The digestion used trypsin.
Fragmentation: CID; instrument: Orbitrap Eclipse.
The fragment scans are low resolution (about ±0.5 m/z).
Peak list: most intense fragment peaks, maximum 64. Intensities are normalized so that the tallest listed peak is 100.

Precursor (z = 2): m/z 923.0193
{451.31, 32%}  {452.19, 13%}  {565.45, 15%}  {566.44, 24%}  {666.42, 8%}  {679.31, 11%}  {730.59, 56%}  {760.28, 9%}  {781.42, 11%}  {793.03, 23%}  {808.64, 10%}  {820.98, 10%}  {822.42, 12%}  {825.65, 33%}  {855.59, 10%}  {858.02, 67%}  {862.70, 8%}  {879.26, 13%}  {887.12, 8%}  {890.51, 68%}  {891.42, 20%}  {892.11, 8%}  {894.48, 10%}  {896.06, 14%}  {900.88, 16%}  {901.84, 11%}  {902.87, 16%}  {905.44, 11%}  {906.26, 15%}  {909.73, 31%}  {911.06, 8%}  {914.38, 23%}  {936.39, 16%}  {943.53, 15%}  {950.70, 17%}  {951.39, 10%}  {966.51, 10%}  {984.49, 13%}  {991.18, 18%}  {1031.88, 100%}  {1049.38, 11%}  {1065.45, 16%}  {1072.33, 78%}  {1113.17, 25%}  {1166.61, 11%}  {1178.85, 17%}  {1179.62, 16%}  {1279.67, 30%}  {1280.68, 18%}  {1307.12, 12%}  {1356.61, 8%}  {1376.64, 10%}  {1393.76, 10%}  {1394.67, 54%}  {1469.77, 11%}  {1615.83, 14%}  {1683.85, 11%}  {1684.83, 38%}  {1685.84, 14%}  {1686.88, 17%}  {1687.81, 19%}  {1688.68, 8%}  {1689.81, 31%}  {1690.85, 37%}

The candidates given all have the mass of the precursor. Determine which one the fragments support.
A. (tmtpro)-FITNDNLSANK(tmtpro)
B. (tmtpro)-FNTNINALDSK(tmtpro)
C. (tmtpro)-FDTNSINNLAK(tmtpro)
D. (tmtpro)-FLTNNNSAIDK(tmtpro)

Answer: D
The b and y ion matches total 10 for A, 10 for B, 4 for C and 14 for D.

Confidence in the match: 0.99
Annotation: [(451.31, "y1"), (565.45, "b2"), (566.44, "y2"), (666.42, "b3"), (679.31, "y3"), (894.48, "b5"), (951.39, "y6"), (1065.45, "y7"), (1166.61, "b8"), (1179.62, "y8"), (1279.67, "b9"), (1280.68, "y9"), (1376.64, "b10-18 or y10-17"), (1393.76, "y10"), (1394.67, "b10")]